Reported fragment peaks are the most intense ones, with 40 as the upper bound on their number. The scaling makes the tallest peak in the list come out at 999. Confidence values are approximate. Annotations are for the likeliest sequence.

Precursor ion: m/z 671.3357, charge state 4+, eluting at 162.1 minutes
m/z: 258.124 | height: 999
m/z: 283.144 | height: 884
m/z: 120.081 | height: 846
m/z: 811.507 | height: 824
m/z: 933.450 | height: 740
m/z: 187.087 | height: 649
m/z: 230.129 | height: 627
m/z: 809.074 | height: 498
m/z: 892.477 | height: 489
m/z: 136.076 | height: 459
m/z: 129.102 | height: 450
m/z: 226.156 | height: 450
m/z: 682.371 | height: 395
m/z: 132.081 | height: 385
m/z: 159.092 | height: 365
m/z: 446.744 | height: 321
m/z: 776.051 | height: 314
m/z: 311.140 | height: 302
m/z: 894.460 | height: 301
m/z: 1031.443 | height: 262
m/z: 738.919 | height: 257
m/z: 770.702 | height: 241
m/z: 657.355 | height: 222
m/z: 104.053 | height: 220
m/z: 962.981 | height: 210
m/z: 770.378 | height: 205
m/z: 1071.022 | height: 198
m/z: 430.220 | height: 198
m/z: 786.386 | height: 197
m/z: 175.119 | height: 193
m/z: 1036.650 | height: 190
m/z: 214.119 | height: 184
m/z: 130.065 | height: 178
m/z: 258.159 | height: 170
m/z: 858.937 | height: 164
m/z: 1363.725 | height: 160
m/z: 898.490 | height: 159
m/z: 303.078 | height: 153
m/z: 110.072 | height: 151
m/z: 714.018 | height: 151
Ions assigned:
258.12,b2
120.08,immonium F
811.51,y7
230.13,a2
809.07,y21+++
226.16,int PK
159.09,immonium W
776.05,y20+++
894.46,y16++
962.98,y17++
175.12,y1
1036.65,y9
858.94,y15++
110.07,immonium H
714.02,y19+++
Candidate sequences:
1. AWVWNTHADFADECPKPELLAIR (fairly high)
Mods: none; Chemical formula: C123H180N32O34S; Error: +2.8 ppm; Matched intensity: 44%; Bond coverage: 9 of 22; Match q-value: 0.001; Species: Homo sapiens

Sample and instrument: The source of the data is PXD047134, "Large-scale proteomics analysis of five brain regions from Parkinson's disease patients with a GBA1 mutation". Sampled organism(s): Homo sapiens. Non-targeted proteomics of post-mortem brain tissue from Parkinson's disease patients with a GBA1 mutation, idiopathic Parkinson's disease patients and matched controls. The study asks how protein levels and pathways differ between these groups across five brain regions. The sample: material: brain tissue; clinical group: idiopathic Parkinson's disease. Protein cleavage by trypsin. How were the spectra acquired? On Q Exactive HF, using HCD.